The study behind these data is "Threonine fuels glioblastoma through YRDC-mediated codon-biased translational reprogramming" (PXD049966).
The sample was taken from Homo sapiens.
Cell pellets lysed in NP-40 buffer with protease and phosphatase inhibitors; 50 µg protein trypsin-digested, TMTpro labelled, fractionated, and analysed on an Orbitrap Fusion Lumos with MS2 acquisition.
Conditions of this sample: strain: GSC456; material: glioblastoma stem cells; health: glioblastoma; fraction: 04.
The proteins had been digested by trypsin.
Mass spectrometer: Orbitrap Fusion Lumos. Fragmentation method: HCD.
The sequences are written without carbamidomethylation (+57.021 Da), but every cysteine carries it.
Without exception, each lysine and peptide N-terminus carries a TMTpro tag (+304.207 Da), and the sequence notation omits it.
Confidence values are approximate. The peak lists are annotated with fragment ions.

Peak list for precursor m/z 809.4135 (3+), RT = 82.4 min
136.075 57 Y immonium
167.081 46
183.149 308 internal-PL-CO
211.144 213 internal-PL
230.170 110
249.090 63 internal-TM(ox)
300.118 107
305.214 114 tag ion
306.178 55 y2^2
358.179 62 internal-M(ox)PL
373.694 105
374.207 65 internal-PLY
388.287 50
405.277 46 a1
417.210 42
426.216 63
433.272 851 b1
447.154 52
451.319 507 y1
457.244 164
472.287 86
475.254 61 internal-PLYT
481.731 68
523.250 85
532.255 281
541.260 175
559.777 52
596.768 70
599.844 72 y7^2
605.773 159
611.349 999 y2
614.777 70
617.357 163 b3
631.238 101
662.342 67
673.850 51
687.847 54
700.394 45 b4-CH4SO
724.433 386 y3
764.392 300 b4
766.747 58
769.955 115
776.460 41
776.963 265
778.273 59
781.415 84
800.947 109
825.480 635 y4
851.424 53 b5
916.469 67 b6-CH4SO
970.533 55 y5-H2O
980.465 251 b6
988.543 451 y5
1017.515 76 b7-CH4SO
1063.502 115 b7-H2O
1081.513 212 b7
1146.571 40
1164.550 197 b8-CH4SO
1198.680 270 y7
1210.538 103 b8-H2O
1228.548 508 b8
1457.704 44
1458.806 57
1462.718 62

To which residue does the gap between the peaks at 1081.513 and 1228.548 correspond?
The separation is 147.035, consistent with methionine (M) with oxidation at residue mass 147.035.

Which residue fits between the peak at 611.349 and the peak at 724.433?
That is a gap of 113.084, so it matches leucine or isoleucine (L/I) (residue mass 113.084).

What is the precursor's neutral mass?
Take the m/z, subtract 1.00728, multiply what remains by 3, and you get 2425.219 Da.

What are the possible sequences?
QPSM(ox)SETM(ox)PLYTLCK
Estimated confidence: secure

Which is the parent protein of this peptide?
RNA polymerase II subunit A C-terminal domain phosphatase (CTDP1, Q9Y5B0), residues 837 to 851.